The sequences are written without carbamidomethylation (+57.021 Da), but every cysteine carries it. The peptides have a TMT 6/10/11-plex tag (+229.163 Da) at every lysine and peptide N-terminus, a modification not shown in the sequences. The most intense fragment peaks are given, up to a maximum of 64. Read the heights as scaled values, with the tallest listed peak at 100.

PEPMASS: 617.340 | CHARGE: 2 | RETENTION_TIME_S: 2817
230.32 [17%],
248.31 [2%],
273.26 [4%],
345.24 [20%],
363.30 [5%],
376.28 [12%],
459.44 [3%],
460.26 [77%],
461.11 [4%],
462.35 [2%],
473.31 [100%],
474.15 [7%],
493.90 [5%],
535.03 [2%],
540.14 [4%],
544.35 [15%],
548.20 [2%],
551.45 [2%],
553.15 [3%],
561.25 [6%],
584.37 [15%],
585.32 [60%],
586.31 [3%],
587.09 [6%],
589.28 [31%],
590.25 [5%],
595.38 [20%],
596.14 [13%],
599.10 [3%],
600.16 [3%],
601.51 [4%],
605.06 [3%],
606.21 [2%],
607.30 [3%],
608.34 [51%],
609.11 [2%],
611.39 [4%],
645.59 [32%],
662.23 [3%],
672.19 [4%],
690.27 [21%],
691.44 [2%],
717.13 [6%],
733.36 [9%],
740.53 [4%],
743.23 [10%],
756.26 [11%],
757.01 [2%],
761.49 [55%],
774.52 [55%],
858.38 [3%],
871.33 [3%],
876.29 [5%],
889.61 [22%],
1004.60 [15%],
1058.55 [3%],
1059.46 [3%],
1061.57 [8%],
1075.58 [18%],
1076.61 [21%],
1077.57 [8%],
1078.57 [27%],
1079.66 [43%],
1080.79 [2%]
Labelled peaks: 376.28 is y1; 473.31 is y2; 544.35 is y3; 645.59 is y4; 774.52 is y5; 889.61 is y6; 345.24 is b1; 460.26 is b2; 589.28 is b3; 690.27 is b4; 761.49 is b5; 858.38 is b6; 561.25 is a3; 733.36 is a5; 608.34 is precursor-H2O(2+); 461.11 is b2 M+1; 474.15 is y2 M+1; 590.25 is b3 M+1; 691.44 is b4 M+1
Likeliest peptide: DDETAPK
Reliability: 99%
Also possible: -
Molecular formula: C47[13C]8H90N10[15N]2O19; Matched intensity: 58%; Protein: 40S ribosomal protein S8 (PAPYR_8712, A0ABQ8UH82); Protein positions: 127-133; Organism: Paratrimastix pyriformis; Measured neutral mass: 1232.665 Da; Residues whose order the peaks leave open: none

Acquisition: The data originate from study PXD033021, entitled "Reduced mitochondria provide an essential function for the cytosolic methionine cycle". Species sampled: Paratrimastix pyriformis. Sample details: material: cells; tmt channels: differential centrifugation subcellular fractions (LOPIT). The enzyme used for digestion was trypsin. Instrument: Orbitrap Fusion, CID. MS2 resolution: low (0.5 m/z tolerance).